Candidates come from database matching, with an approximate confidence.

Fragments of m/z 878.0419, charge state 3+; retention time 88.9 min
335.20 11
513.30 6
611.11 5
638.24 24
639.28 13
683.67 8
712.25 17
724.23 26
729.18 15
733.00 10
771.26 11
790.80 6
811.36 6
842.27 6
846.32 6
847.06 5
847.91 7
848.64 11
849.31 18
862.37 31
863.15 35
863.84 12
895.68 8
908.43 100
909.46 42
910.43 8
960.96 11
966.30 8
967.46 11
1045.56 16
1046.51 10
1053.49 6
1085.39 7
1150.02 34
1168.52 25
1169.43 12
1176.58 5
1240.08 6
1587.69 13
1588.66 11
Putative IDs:
- [TMT6plex]-C[Carbamidomethyl]FTPC[Carbamidomethyl]ASDQC[Carbamidomethyl]MHPVTFEC[Carbamidomethyl]R | 99%
Modified residues: a TMT 6/10/11-plex tag on the N-terminus, carbamidomethylation on C1, carbamidomethylation on C5, carbamidomethylation on C10 and carbamidomethylation on C18 | Molecular formula: C106[13C]4H167N30[15N]O34S5 | Calculated monoisotopic mass: 2631.1000 Da | Error: +1.5 ppm | Explained intensity: 70% | Bond coverage: 12 of 18 | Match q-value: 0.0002 | From protein: Uncharacterized protein (PAPYR_10317, A0ABQ8U800)
Assignments:
335.20 11 y2
513.30 6 n/a
611.11 5 y4
638.24 24 b3
639.28 13 b3 13C
683.67 8 n/a
712.25 17 y5
724.23 26 y11-H2O 2+ or y11-NH3 2+
729.18 15 b10 2+
733.00 10 y11 2+
771.26 11 n/a
790.80 6 y12 2+
811.36 6 y6
842.27 6 n/a
846.32 6 n/a
847.06 5 n/a
847.91 7 n/a
848.64 11 n/a
849.31 18 n/a
862.37 31 n/a
863.15 35 b12 2+
863.84 12 n/a
895.68 8 n/a
908.43 100 y7
909.46 42 y7 13C
910.43 8 n/a
960.96 11 b14 2+
966.30 8 b6
967.46 11 n/a
1045.56 16 y8
1046.51 10 y8 13C
1053.49 6 b7
1085.39 7 b16 2+
1150.02 34 n/a
1168.52 25 b8
1169.43 12 b8 13C
1176.58 5 y9
1240.08 6 n/a
1587.69 13 b11
1588.66 11 b11 13C

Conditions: The sample material stems from Paratrimastix pyriformis. The sample: material: cells; tmt channels: differential centrifugation subcellular fractions (LOPIT). Protein digestion was performed with trypsin. Instrument and fragmentation method: Orbitrap Fusion, CID. Fragments were measured at unit resolution, so match them within 0.5 m/z.